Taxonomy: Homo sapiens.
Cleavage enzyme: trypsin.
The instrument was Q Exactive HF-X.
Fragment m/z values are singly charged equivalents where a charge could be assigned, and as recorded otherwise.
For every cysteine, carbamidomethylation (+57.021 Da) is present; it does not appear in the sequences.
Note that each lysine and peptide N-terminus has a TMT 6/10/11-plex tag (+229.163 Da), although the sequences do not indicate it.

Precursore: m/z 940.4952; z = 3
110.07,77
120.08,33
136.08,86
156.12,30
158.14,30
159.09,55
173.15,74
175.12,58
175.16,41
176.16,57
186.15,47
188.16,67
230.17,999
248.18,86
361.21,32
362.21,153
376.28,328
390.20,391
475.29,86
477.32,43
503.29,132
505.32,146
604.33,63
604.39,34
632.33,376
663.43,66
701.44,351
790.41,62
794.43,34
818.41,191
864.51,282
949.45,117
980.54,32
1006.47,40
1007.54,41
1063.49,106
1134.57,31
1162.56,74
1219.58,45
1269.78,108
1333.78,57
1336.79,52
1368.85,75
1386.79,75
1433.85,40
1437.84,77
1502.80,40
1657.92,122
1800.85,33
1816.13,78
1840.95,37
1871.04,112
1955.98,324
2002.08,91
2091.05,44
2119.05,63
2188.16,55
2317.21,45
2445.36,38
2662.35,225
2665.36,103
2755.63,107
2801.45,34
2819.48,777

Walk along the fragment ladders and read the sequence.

Neutral precursor mass: 2818.464 Da, from m/z 940.4952 at charge 3+.

Series: y; read from: C-terminus; start: water plus a proton (19.018):
y1 376.28: +357.26 = K(+229.16)
y2 505.32: +129.04 = E
y3 604.39: +99.07 = V
y4 701.44: +97.05 = P
y5 864.51: +163.07 = Y
y7 1336.79: +472.28 = tentatively D + K(+229.16), order unknown
y8 1437.84: +101.05 = T
y10 1657.92: +220.08 = tentatively G + Y, order unknown
y ion 1871.04: +213.12 = tentatively G + R, or N + V, order unknown
y ion 2002.08: +131.04 = M
y ion 2188.16: +186.08 = W
y ion 2317.21: +129.05 = E
The gap from the last y ion to the whole peptide (MH+) is 502.26, which corresponds to tentatively C(+57.02) + L/I, or S + W, after taking off the terminal +229.16, order unknown

b series, reading in from the N-terminus, initial value a proton (1.007):
b1 390.20: +389.19 = C(+57.02) with the terminal +229.16
b2 503.29: +113.09 = L/I
b3 632.33: +129.04 = E
b4 818.41: +186.08 = W
b5 949.45: +131.04 = M
b6 1006.47: +57.02 = G
b7 1063.49: +57.02 = G
b8 1162.56: +99.07 = V
b9 1219.58: +57.02 = G
b ion 1840.95: +621.37 = residues left unassigned
b ion 1955.98: +115.03 = D
b ion 2119.05: +163.07 = Y

Between the cleavages of b 1219.58 and y 1437.84, by the precursor mass: 163.06 = Y
Between the cleavages of b 1840.95 and y 1336.79, by the precursor mass: 357.26 = K(+229.16)

Record: peptide CIEWMGGVGYTKDYPVEK, matched; mass 2818.464 Da, calculated. The ladders do not distinguish L from I.

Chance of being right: 99%
Peak assignments:
230.17 cleaved tag
2819.48 precursor
390.20 b1
632.33 b3
701.44 y4
376.28 y1
1955.98 b13
864.51 y5
818.41 b4
362.21 a1
505.32 y2
503.29 b2
1657.92 y10
949.45 b5
1871.04 y13
1063.49 b7
2002.08 y14
136.08 imm(Y)
475.29 a2
1437.84 y8
1162.56 b8
2119.05 b14
604.33 a3
790.41 a4
159.09 imm(W)
2188.16 y15
1336.79 y7
2317.21 y16
1219.58 b9
2091.05 a14
1006.47 b6
1840.95 b12
604.39 y3
1134.57 a8